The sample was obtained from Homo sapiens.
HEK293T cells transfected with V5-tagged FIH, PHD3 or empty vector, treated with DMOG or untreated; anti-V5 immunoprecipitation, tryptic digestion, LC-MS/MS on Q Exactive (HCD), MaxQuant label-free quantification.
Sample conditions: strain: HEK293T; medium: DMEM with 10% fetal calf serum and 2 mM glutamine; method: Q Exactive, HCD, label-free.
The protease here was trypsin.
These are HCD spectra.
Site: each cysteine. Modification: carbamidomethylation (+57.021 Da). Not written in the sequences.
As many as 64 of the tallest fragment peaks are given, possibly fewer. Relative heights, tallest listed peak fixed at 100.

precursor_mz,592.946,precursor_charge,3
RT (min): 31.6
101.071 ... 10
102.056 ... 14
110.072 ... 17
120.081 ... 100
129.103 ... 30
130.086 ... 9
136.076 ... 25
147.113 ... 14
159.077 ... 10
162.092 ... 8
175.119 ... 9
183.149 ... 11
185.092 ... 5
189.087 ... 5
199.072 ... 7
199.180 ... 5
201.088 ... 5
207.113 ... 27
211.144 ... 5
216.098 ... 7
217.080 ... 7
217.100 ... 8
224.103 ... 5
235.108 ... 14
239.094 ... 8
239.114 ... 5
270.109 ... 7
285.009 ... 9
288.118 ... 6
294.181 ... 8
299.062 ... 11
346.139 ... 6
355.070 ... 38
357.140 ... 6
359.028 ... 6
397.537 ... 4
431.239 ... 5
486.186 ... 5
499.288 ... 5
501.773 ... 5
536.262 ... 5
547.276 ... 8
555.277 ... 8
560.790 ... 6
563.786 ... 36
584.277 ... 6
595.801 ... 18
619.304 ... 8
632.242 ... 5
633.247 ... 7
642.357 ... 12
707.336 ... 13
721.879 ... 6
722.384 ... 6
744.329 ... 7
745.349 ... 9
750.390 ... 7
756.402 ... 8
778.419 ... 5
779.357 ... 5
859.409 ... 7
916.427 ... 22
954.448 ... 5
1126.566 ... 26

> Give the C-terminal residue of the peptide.
Lysine [K].

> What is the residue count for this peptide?
A total of 16 residues.

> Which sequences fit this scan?
FSESAEPLGNGEQHFK (high)

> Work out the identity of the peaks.
120.081  F immonium
563.786  y10²⁺
129.103  y1-H2O
207.113  a2
1126.566  y10
916.427  y8
110.072  H immonium
102.056  E immonium
235.108  b2
147.113  y1
707.336  y13²⁺
183.149  internal PL-CO
159.077  internal SA
101.071  Q immonium
130.086  y1-NH3
555.277  y10-NH3²⁺
217.100  b2-H2O
619.304  y11-H2O²⁺
294.181  y2
270.109  internal ESA-H2O
859.409  y7
633.247  b6-H2O
288.118  internal ESA
346.139  b3-H2O
201.088  internal AE
211.144  internal PL
431.239  y3

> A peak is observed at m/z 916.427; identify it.
Ion y8 is the peak at m/z 916.427: the last 8 residues (GNGEQHFK), charge 1+.

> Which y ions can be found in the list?
y1, y2, y3, y7, y8, y10 and y13.

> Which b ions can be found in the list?
b2.

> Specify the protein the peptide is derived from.
Protein Shroom3 (SHROOM3, Q8TF72), residues 834 to 849.